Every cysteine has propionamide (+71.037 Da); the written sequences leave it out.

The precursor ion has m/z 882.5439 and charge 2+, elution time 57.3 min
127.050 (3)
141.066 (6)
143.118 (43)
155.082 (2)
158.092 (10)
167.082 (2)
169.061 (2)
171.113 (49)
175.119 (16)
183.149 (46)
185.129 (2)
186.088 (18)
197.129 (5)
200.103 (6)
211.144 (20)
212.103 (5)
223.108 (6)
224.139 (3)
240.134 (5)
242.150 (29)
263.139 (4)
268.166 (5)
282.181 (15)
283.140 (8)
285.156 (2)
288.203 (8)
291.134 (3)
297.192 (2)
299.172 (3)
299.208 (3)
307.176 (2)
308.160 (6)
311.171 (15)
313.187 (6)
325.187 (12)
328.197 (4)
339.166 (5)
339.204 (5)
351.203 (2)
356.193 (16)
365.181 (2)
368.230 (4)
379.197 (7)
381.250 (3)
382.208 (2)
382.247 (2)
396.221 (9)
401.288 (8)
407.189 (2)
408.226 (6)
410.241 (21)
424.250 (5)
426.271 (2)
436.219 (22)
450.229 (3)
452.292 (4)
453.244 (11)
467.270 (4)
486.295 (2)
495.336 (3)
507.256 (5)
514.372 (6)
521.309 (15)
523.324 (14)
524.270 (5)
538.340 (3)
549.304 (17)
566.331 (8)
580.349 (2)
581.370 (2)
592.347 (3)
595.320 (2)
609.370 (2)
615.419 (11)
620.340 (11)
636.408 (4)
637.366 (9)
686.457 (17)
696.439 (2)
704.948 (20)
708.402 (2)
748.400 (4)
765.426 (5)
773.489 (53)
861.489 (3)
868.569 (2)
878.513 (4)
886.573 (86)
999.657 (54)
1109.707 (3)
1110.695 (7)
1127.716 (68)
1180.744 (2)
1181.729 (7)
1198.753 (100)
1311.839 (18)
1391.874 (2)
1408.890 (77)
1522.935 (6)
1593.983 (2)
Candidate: GIANPIAQILSATLLLR [confident, 99%]
Modifications: none
Chemical formula: C80H142N22O22
Calculated mass: 1763.0669 Da
Intensity explained: 86%
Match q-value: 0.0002
Order not fixed by the main ion series: G1-I2
Peaks accounted for: 175.119 [y1], 288.203 [y2], 401.288 [y3], 514.372 [y4], 615.419 [y5], 686.457 [y6], 773.489 [y7], 886.573 [y8], 999.657 [y9], 1127.716 [y10], 1198.753 [y11], 1311.839 [y12], 1408.890 [y13], 704.948 [y13^2], 1522.935 [y14], 1593.983 [y15], 171.113 [b2], 242.150 [b3], 356.193 [b4], 453.244 [b5], 566.331 [b6], 637.366 [b7], 765.426 [b8], 878.513 [b9], 158.092 [y1-NH3], 868.569 [y8-H2O], 1109.707 [y10-H2O], 1110.695 [y10-NH3], 1180.744 [y11-H2O], 1181.729 [y11-NH3], 1391.874 [y13-NH3], 696.439 [y13-NH3^2], 224.139 [b3-H2O], 339.166 [b4-NH3], 436.219 [b5-NH3], 549.304 [b6-NH3], 620.340 [b7-NH3], 748.400 [b8-NH3], 861.489 [b9-NH3], 143.118 [a2], 328.197 [a4], 609.370 [a7], 183.149 [internal PI-CO], 185.129 [internal IA], 186.088 [internal AN], 200.103 [internal AQ], 211.144 [internal PI], 212.103 [internal NP], 282.181 [internal PIA], 283.140 [internal ANP], 299.172 [internal IAN], 313.187 [internal IAQ], 325.187 [internal NPI], 396.221 [internal IANP], 410.241 [internal PIAQ], 426.271 [internal IAQI], 523.324 [internal PIAQI], 636.408 [internal PIAQIL]

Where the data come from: The digest was prepared with trypsin. Measurements were performed with Q Exactive as the instrument.